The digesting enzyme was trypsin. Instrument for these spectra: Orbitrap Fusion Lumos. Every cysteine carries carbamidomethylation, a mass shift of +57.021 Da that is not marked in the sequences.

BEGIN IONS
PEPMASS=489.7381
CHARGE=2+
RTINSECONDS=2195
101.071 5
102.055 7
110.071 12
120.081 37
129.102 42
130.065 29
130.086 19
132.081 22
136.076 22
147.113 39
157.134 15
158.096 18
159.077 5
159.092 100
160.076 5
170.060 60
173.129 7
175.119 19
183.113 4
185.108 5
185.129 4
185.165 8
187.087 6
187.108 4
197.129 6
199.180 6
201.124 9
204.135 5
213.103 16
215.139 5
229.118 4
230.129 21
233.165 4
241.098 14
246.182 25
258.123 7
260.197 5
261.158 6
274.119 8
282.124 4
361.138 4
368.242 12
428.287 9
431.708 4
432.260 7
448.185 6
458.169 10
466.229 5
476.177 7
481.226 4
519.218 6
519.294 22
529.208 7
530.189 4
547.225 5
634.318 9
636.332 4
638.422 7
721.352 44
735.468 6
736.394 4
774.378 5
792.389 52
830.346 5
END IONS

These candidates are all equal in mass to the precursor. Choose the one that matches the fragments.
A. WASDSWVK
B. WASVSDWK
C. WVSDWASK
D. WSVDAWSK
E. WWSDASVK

Candidate A: WASDSWVK.

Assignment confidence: confident
Peak identities:
129.102 y1-H2O
130.086 y1-NH3
147.113 y1
159.077 AS internal
159.092 immonium W
230.129 a2
246.182 y2
258.123 b2
274.119 SW internal
361.138 ASDS internal
432.260 y3
476.177 SDSW internal
481.226 precursor-NH3^2
519.294 y4
529.208 b5-H2O
634.318 y5
721.352 y6
774.378 y7-H2O
792.389 y7